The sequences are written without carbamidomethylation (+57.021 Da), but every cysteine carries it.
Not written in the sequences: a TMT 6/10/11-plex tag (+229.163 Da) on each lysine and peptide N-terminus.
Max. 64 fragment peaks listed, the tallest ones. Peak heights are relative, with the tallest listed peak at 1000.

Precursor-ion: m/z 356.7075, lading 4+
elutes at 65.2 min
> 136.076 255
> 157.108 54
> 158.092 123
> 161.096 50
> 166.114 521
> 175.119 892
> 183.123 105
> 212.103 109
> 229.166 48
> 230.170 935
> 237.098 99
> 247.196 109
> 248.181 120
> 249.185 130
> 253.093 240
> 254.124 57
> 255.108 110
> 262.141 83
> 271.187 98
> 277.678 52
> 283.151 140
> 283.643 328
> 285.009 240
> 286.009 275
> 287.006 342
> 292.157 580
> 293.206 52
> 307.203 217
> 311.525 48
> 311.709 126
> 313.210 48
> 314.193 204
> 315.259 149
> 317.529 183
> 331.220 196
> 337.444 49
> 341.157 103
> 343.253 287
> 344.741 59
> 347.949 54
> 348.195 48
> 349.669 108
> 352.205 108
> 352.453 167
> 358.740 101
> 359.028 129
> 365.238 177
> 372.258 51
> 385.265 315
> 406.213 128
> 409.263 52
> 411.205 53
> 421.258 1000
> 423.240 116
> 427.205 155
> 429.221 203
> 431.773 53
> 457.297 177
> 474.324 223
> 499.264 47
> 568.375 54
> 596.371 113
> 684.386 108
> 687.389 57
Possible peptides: {"INRIDHDRR": "confident, 99%"}
Modified residues: only the fixed ones; Formula: C56[13C]4H103N22[15N]O17; Matched intensity: 61%; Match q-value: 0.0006; Measured neutral mass: 1422.801 Da; Order not shown by the fragments: H6-D7
Interpreted peaks: 157.108 is y_1-H2O, 158.092 is y_1-NH3, 166.114 is y_2²⁺, 175.119 is y_1, 230.170 is tag ion, 253.093 is internal DH, 283.151 is y_4-H2O²⁺, 283.643 is y_4-NH3²⁺, 292.157 is y_4²⁺, 307.203 is b_3²⁺, 313.210 is y_2-H2O, 314.193 is y_2-NH3, 315.259 is a_1, 331.220 is y_2, 341.157 is y_5-NH3²⁺, 343.253 is b_1, 349.669 is y_5²⁺, 352.205 is precursor-H2O⁴⁺, 352.453 is precursor-NH3⁴⁺, 406.213 is y_6²⁺, 421.258 is b_5²⁺, 429.221 is y_3-NH3, 457.297 is b_2, 499.264 is internal NRID, 596.371 is b_3-NH3

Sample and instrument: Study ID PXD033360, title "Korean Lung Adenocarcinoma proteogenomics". In terms of species, the sample is from Homo sapiens. Experimental condition: material: lung tissue; clinical group: never-smoker lung adenocarcinoma without EGFR or ALK alteration; extract: tryptic peptides, high-pH reversed-phase fraction, global proteome; fraction: 15. Proteolysis was carried out with trypsin. Measured on Q Exactive (HCD).